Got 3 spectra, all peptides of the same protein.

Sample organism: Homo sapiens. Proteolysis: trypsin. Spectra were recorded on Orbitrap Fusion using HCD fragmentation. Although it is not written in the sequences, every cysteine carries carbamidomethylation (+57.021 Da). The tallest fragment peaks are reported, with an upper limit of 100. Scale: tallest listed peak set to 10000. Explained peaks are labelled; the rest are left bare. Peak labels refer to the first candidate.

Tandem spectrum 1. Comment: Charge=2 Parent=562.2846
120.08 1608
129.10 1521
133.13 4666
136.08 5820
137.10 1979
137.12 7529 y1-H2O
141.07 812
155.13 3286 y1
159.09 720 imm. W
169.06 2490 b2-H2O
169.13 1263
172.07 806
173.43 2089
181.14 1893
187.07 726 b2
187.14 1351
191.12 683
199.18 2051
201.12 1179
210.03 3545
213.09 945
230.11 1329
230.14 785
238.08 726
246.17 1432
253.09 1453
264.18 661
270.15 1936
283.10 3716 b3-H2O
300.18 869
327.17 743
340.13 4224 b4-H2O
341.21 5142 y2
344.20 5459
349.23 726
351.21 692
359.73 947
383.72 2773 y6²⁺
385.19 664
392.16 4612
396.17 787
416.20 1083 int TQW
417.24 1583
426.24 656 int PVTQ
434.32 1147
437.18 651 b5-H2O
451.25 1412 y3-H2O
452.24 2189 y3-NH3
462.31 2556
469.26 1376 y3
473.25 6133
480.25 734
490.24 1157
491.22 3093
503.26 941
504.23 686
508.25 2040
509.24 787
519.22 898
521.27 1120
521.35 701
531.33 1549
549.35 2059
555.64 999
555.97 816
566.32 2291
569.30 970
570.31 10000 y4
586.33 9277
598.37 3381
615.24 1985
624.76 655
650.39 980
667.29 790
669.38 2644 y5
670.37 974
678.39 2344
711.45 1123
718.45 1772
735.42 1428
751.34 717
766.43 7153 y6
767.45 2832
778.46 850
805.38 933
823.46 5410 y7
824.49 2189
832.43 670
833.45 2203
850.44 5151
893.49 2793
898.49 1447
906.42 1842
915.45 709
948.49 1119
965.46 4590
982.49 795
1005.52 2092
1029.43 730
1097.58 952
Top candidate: EGNGPVTQWK[+8.0142]
Confidence: 0.99

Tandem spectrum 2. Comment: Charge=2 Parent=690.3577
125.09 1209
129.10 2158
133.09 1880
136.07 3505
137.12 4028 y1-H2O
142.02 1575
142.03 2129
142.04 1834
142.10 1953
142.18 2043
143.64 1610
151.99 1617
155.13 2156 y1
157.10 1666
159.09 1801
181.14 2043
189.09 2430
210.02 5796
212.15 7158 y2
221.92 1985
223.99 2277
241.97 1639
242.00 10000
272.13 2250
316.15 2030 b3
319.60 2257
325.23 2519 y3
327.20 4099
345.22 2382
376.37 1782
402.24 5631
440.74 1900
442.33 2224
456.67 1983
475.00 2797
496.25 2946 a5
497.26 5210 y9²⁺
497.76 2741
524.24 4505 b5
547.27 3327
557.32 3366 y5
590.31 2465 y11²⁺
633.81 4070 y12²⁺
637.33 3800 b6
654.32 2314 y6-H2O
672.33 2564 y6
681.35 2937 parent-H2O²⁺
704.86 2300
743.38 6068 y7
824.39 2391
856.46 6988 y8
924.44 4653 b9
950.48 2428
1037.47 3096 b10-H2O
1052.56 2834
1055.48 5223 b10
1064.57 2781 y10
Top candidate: ISDAHLADTMIGK[+8.0142]
Confidence: 0.99

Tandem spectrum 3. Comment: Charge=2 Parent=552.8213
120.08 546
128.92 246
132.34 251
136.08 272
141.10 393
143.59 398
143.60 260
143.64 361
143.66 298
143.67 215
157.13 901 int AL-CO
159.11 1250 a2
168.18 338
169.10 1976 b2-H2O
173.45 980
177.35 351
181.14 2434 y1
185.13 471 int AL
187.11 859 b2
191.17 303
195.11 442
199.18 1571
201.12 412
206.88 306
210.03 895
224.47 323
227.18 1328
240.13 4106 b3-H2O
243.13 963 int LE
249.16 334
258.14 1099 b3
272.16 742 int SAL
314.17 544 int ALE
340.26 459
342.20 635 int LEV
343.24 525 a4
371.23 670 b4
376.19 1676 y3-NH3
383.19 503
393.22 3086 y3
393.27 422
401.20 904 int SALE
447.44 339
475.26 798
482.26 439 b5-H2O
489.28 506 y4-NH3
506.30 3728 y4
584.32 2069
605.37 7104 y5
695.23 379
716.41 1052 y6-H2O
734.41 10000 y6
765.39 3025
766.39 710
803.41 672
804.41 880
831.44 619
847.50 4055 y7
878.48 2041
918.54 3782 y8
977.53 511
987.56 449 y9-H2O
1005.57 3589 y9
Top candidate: VSALEVLPDR[+6.0201]
Confidence: 0.99

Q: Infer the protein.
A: Spindlin-1 (SPIN1, Q9Y657).

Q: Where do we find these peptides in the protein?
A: EGNGPVTQWK (64-73), VSALEVLPDR (108-117), ISDAHLADTMIGK (123-135).

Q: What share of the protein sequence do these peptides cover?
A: Covered residues: 33/262 (13%).